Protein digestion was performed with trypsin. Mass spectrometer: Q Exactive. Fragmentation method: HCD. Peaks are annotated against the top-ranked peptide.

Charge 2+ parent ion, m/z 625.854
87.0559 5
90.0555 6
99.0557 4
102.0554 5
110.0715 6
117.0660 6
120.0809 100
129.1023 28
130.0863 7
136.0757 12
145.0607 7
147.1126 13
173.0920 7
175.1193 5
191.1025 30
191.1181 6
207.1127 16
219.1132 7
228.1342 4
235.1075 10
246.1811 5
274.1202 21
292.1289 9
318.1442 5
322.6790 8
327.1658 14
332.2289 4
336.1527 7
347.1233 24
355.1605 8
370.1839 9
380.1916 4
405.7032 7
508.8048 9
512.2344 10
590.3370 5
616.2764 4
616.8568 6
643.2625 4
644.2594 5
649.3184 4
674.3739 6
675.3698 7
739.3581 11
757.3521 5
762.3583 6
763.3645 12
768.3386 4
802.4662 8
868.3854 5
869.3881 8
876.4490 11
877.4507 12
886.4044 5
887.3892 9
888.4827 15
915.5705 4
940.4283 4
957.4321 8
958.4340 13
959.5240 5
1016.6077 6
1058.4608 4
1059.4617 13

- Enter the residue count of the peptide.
  Peptide length = 11 residues.

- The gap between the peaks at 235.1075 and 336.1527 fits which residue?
  The spacing comes out at 101.0452. That corresponds to threonine (T), residue mass 101.0477.

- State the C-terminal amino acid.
  K (lysine).

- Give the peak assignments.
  {"y1 +K": 147.11, "y2 +V": 246.18, "y6": 674.37, "y7 +K": 802.47, "y9 +TL": 1016.61, "y9++": 508.80, "y10++ +Y": 590.34, "b2 +AY": 235.11, "b3 +T": 336.15, "y1-H2O": 129.10, "y1-NH3": 130.09, "b3-H2O": 318.14, "a2": 207.11, "precursor-H2O++": 616.86, "immonium E": 102.06, "immonium Y": 136.08}

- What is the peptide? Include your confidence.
  AYTLKEEGIVK
Probability correct: 99%